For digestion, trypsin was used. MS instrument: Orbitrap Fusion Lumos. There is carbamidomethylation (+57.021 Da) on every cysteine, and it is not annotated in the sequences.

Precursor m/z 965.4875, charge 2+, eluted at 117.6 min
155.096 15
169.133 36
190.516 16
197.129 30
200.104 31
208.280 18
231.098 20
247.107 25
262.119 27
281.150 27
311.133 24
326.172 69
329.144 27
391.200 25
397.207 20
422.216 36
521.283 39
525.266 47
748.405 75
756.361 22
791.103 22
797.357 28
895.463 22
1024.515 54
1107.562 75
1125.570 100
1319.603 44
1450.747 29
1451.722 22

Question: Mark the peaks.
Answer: 281.15 is y2+ +YV, 422.22 is b4+, 521.28 is b5+ +V, 748.41 is b7+ +NL, 895.46 is b8+ +F, 1024.52 is b9+ +E, 1125.57 is b10+ +T, 1450.75 is b13+ +PVE, 391.20 is y3-H2O+, 1107.56 is b10-H2O+, 169.13 is int. PV-CO, 197.13 is int. PV, 200.10 is int. AQ, 231.10 is int. ET, 311.13 is int. EAQ-H2O, 326.17 is int. PVE, 329.14 is int. EAQ, 397.21 is int. PVEA, 525.27 is int. PVEAQ

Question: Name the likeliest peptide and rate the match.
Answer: {"NAVHVNLFETPVEAQYV": 0.99}

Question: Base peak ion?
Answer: It is b10+ at m/z 1125.570: the first 10 residues (NAVHVNLFET), charge 1+.

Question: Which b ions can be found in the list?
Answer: b4, b5, b7, b8, b9, b10 and b13.

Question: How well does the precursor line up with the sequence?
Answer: Since the calculated m/z is 965.4889, the error works out to -1.4 ppm.